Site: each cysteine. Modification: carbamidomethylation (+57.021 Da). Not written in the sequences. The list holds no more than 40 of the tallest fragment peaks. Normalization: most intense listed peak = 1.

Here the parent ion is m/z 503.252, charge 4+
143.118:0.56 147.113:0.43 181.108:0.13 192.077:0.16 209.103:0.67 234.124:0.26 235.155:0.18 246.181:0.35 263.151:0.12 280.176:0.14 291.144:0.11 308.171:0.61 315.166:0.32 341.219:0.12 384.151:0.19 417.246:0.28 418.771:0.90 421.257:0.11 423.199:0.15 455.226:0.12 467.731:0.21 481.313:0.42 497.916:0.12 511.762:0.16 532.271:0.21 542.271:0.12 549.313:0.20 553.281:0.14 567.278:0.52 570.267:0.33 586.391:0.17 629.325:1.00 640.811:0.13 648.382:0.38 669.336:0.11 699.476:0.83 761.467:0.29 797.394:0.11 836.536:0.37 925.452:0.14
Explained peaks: 147.113 (y_1); 246.181 (y_2); 417.246 (y_4); 532.271 (y_5); 629.325 (y_6); 315.166 (y_6(2+)); 209.103 (b_2); 308.171 (b_3); 423.199 (b_4); 570.267 (b_5); 669.336 (b_6); 797.394 (b_8); 467.731 (b_9(2+)); 567.278 (b_11(2+)); 640.811 (b_12(2+)); 181.108 (a_2); 280.176 (a_3); 542.271 (a_5); 384.151 (internal PDGN)
Potential peptides:
1. AHVDFVAGHAQFTPDGNVK: 99%
Mods: none; Elemental formula: C90H132N26O27; Monoisotopic mass: 2008.9755 Da; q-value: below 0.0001; Protein: Glutathione reductase (NEMVEDRAFT_v1g164144, A7RYC0); Location: 107-125; Protein's organism: Nematostella vectensis; Order taken from the database: A1-H2, A7-G8, A10-Q11, G16-N17

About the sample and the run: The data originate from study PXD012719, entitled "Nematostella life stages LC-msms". The sample derives from Nematostella vectensis. Digestion of the proteins employed trypsin. Mass spectrometer: Q Exactive. Fragmentation method: HCD.